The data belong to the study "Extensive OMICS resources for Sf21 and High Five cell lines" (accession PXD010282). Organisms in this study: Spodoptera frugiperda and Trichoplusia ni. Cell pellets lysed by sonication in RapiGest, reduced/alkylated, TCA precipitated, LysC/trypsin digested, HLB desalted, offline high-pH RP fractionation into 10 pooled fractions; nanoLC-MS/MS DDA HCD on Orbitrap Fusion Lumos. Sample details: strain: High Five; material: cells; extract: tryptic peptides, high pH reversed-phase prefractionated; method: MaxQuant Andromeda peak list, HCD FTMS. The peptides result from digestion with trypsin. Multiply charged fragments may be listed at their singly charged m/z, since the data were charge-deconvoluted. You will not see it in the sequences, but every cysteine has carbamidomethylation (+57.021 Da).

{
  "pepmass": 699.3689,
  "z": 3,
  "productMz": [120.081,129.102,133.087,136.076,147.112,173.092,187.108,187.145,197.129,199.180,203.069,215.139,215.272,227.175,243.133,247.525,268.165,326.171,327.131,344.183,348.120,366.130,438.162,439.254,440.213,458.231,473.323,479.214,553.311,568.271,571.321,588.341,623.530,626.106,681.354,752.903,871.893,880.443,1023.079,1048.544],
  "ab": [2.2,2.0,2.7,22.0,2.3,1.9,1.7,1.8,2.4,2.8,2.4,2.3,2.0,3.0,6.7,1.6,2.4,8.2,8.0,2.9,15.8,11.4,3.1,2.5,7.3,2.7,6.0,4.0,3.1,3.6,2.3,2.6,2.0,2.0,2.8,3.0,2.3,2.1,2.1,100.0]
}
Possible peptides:
#1 DSYLILETLPAEYDARVK: 99%
Formula: C95H150N22O31 | Calculated mass: 2095.0837 Da | Mass error: +0.5 ppm | Backbone bonds with an ion: 9 of 17 | Residues whose order the peaks leave open: D1-S2, L6-L9, P10-A11, E12-Y13, A15-V17
Fragment ions: 147.112 = y1; 473.323 = y4; 588.341 = y5; 880.443 = y7; 752.903 = y13²⁺; 203.069 = b2; 366.130 = b3; 479.214 = b4; 1048.544 = b9; 129.102 = y1-H2O; 571.321 = y5-NH3; 348.120 = b3-H2O; 187.145 = TL-CO internal; 197.129 = TL-H2O internal; 199.180 = LI-CO internal; 215.139 = TL internal; 227.175 = LI internal; 243.133 = LE internal; 326.171 = LET-H2O internal; 344.183 = LET internal; 136.076 = immonium Y